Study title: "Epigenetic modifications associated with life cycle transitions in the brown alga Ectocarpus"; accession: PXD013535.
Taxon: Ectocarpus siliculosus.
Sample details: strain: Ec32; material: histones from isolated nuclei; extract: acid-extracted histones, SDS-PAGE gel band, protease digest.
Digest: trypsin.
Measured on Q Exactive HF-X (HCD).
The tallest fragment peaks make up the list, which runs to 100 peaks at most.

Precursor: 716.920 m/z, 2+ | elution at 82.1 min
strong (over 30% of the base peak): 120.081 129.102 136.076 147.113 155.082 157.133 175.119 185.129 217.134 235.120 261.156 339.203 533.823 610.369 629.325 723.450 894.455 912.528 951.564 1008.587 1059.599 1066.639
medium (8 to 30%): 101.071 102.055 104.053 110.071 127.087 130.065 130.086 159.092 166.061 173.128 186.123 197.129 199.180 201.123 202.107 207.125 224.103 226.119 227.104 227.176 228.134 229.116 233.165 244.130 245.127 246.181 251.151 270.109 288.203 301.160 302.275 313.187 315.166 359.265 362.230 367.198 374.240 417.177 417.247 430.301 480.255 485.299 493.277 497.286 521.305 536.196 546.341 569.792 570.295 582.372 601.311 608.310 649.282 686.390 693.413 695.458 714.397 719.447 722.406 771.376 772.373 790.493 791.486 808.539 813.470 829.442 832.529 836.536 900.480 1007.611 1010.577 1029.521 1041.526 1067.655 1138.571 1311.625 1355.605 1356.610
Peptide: [-17.0265]-QVGVPHIVVFLNK
Estimated probability: 99%
Runners-up: nothing close
Chemical formula: C69H109N17O16
Calculated mass: 1431.8238 Da
Cleavages seen: 9 of 12
Protein match: Elongation factor Tu, chloroplastic (tufA, D1J725)
Precursor neutral mass: 1431.825 Da
Residues the ladder does not order: Q1-V4
Ions assigned: 101.071: immonium Q | 110.071: immonium H | 120.081: immonium F | 129.102: y1-H2O | 130.086: y1-NH3 | 147.113: y1 | 244.130: y2-NH3 | 261.156: y2 | 301.160: b6^2 | 339.203: a4 | 367.198: b4 | 374.240: y3 | 485.299: y8^2 | 521.305: y4 | 533.823: y9^2 | 546.341: int(PHIVV) | 601.311: b6 | 693.413: int(PHIVVF) | 714.397: b7 | 719.447: y6 | 813.470: b8 | 832.529: y7 | 912.528: b9 | 1059.599: b10 | 1066.639: y9
Likely interfering peptide: SGRPVILIDGPFGDYEALVK, 3+, precursor 716.05. Ions: 246.181: y2 | 359.265: y3 | 430.301: y4 | 497.286: b5 | 610.369: b6 | 722.406: y6 | 723.450: b7 | 836.536: b8 | 894.455: y8 | 951.564: b9 | 1008.587: b10 | 1041.526: y9 | 1138.571: y10